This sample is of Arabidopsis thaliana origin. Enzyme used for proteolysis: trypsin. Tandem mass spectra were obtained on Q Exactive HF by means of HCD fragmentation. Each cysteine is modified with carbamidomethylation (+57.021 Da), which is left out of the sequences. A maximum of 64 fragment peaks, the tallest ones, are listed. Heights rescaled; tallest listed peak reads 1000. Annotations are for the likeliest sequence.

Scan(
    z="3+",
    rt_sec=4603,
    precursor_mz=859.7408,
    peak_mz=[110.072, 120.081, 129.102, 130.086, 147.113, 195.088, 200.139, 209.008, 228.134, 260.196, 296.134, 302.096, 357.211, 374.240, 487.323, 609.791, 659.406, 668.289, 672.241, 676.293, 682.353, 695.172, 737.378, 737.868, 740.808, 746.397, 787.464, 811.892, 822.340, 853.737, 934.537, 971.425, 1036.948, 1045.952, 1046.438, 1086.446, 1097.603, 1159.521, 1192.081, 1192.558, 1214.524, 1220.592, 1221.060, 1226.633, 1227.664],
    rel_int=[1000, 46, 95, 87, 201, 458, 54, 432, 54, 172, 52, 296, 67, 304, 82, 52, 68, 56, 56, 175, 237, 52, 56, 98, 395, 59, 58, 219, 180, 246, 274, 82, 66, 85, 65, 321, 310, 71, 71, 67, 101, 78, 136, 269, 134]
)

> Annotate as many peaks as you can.
y1 147.113 | y2 260.196 | y3 374.240 | y4 487.323 | y6 659.406 | y7 787.464 | y8 934.537 | y9 1097.603 | y10 1226.633 | y11²⁺ 682.353 | y12²⁺ 746.397 | y20²⁺ 1192.081 | y21²⁺ 1220.592 | b2 195.088 | b3 296.134 | b6 672.241 | b9 971.425 | b10 1086.446 | b11 1214.524 | b12²⁺ 676.293 | b13²⁺ 740.808 | b14²⁺ 822.340 | b18²⁺ 1045.952 | b20²⁺ 1159.521 | y1-H2O 129.102 | y1-NH3 130.086 | y3-NH3 357.211 | y12-H2O²⁺ 737.378 | y12-NH3²⁺ 737.868 | b18-H2O²⁺ 1036.948 | parent-H2O³⁺ 853.737 | int. LN-CO 200.139 | int. LN 228.134 | imm(H) 110.072 | imm(F) 120.081

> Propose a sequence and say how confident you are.
HGTCSESVIDQHEYFQTALNLK [0.99]

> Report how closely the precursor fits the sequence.
By calculation the m/z is 859.7395, which means an error of +1.6 ppm.

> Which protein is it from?
Ribonuclease 1 (RNS1, P42813), residues 123 to 144 (shared; other genes: 3).

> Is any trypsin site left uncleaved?
Missed cleavages: none.